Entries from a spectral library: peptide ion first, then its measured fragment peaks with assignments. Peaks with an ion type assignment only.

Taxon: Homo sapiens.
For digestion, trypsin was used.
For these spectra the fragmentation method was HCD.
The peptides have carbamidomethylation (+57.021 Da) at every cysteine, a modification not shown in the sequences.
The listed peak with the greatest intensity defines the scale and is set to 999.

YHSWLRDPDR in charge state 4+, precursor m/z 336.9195
110.073	293	imm(H)
136.077	535	imm(Y)
158.094	26	y1-NH3
159.093	91	imm(W)
175.120	541	y1
194.106	29	y3++
225.100	95	internal HS
272.137	152	y2-H2O
287.626	27	b4++
290.147	204	y2
301.132	394	b2
321.159	31	y5-NH3++
329.669	628	y5++
370.154	33	b3-H2O
377.206	78	y6-H2O++
377.700	26	y6-NH3++
385.222	251	internal LRD
386.212	999	y6++
387.202	591	y3
388.163	94	b3
394.534	229	y9+++
479.252	64	y7++
479.736	92	b7++
484.218	71	y4-H2O
502.228	81	y4
522.770	93	y8++
641.307	29	y5-NH3
658.337	125	y5
P(correct): 99%

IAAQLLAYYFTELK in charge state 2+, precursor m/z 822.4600
120.081	112	imm(F)
129.102	129	y1-H2O
136.076	153	imm(Y)
147.113	145	y1
157.134	347	a2
185.129	804	b2
199.179	57	internal LL-CO
200.103	489	internal AQ
214.155	80	internal QL-CO
227.175	111	internal LL
231.097	110	internal TE
242.150	79	internal QL
256.166	165	b3
260.197	99	y2
271.140	577	internal AAQ
298.215	77	internal LLA
313.187	253	internal AQL
355.234	99	internal QLL
384.226	739	b4
389.238	102	y3
398.171	89	internal AYY
469.313	121	a5
480.284	111	b5-NH3
490.285	388	y4
497.306	350	b5
637.354	387	y5
800.418	388	y6
963.486	792	y7
1034.518	999	y8
1147.606	913	y9
1260.692	564	y10
P(correct): 99%

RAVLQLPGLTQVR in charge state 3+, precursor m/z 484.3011
101.071	121	imm(Q)
155.082	91	internal PG
175.119	79	y1
268.166	24	internal LPG
284.682	119	b5++
327.214	110	b3
385.730	582	y7++
402.246	27	y3
440.299	212	b4
503.294	144	y4
540.362	69	a5
568.357	848	b5
616.379	90	y5
653.447	314	a6
673.400	395	y6
681.441	444	b6
752.443	116	y7-H2O
770.453	999	y7
835.515	23	b8
883.538	24	y8
P(correct): 99%

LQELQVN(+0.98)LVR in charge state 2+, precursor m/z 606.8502
175.119	209	y1
214.155	29	a2
225.123	368	b2-NH3
242.150	955	b2
258.108	93	internal QE
274.189	133	y2
353.182	110	b3-H2O
354.167	84	b3-NH3
371.193	461	b3
387.271	501	y3
456.282	15	a4
467.252	18	b4-NH3
470.260	22	internal ELQV
484.277	126	b4
502.298	646	y4
541.304	62	y9-H2O++
595.307	17	b5-NH3
601.366	446	y5
612.331	54	b5
711.408	58	b6
712.400	70	y6-NH3
729.423	518	y6
842.508	426	y7
953.548	87	y8-H2O
971.551	999	y8
1082.589	67	y9-NH3
P(correct): 99%

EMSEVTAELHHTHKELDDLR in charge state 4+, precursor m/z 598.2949
110.072	72	imm(H)
145.098	53	internal TA-CO
155.082	110	internal TA-H2O
173.093	432	internal TA
175.120	67	y1
183.114	67	internal VT-H2O
189.088	173	internal SE-CO
199.072	174	internal SE-H2O
201.088	359	internal AE
201.124	120	internal VT
217.083	444	internal SE
233.097	212	a2
243.081	96	b2-H2O
288.204	999	y2
330.113	127	b3-H2O
403.233	83	y3
459.160	83	b4-H2O
505.267	55	y12+++
571.965	130	y14+++
605.647	437	y15+++
631.337	81	y5
632.332	121	y10++
638.668	299	y16+++
674.301	103	b12-H2O++
681.681	54	y17+++
700.857	147	y11++
710.694	161	y18+++
757.402	141	y12++
760.384	163	y6
812.918	58	y13-H2O++
821.924	143	y13++
857.440	219	y14++
888.477	56	y7
899.459	52	y15-NH3++
907.965	271	y15++
957.500	91	y16++
1126.590	72	y9
P(correct): 99%